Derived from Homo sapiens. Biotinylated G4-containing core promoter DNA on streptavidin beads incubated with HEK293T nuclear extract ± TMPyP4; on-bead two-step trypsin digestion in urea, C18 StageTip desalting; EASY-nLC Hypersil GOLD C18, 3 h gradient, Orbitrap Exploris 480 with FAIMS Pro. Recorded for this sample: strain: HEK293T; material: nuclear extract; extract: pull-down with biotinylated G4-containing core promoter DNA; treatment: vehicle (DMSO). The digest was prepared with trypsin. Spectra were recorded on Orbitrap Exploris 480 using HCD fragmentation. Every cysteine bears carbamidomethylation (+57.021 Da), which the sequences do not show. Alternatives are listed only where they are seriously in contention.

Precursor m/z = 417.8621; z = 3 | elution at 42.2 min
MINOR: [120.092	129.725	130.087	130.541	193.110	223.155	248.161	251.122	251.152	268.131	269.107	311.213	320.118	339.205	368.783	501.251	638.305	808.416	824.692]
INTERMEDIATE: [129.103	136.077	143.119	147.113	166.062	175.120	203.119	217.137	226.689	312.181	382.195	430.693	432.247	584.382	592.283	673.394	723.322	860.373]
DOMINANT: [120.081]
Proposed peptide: FMIHMCPSTK
Estimated confidence: 99%
Alternatives: -
Modified residues: only the fixed ones | Formula: C54H86N14O14S3 | Precursor mass error: +2.8 ppm | Explained intensity: 55% | Cleavages seen: 6 of 9 | Taxon: Homo sapiens | Residues whose order the peaks leave open: F1-I3, P7-S8
Fragment annotation: imm. F at 120.081 | y7(2+) at 430.693 | y4 at 432.247 | y1-H2O at 129.103 | y6 at 723.322 | y5 at 592.283 | int(MIH) at 382.195 | y1 at 147.113 | y7 at 860.373 | int(IH) at 251.152 | a2 at 251.122 | int(HM) at 269.107 | y1-NH3 at 130.087 | int(IH-CO) at 223.155 | y2 at 248.161